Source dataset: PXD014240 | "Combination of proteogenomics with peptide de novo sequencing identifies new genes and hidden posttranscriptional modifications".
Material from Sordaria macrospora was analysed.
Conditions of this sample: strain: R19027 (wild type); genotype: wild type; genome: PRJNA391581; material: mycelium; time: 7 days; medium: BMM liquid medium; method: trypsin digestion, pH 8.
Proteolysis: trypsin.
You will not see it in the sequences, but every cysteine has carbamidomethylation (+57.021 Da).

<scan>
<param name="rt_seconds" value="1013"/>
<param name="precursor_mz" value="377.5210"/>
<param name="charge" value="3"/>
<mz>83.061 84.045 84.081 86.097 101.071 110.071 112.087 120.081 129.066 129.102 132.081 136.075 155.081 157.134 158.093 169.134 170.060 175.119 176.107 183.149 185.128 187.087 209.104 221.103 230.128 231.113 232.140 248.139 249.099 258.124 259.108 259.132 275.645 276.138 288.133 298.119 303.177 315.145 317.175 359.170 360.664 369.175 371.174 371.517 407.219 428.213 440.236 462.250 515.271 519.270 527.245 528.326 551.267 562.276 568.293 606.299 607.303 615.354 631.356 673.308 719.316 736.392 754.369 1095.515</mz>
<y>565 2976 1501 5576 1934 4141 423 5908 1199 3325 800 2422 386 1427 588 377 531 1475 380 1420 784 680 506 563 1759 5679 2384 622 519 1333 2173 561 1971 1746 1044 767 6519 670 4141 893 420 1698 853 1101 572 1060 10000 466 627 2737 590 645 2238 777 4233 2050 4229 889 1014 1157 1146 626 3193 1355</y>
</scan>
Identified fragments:
- imm(Q-NH3), 84.045
- a1, 101.071
- imm(H), 110.071
- imm(R-NH3), 112.087
- imm(F), 120.081
- internal AG, 129.066
- y1-NH3, 158.093
- y1, 175.119
- internal HA, 209.104
- y2, 232.140
- a2, 248.139
- b2-H2O, 258.124
- b2-NH3, 259.108
- b2, 276.138
- internal TW, 288.133
- y3, 303.177
- internal WQ, 315.145
- b3-H2O, 359.170
- y6-NH3²⁺, 369.175
- p-H2O³⁺, 371.517
- y7²⁺, 428.213
- y4, 440.236
- y5-NH3, 551.267
- y5, 568.293
- b5-H2O, 673.308
- y6, 754.369
Rank 1: QFTWQHAGR
Assignment confidence: high
PTMs: none | Intensity explained: 53% | Bonds covered: 7 of 8 | From protein: Mitochondrial outer membrane protein OM14 C-terminal domain-containing protein (SMACR_05635, A0A8S8ZIN9) | Protein's organism: Sordaria macrospora | Neutral mass: 1129.541 Da | Order not fixed by the main ion series: Q1-F2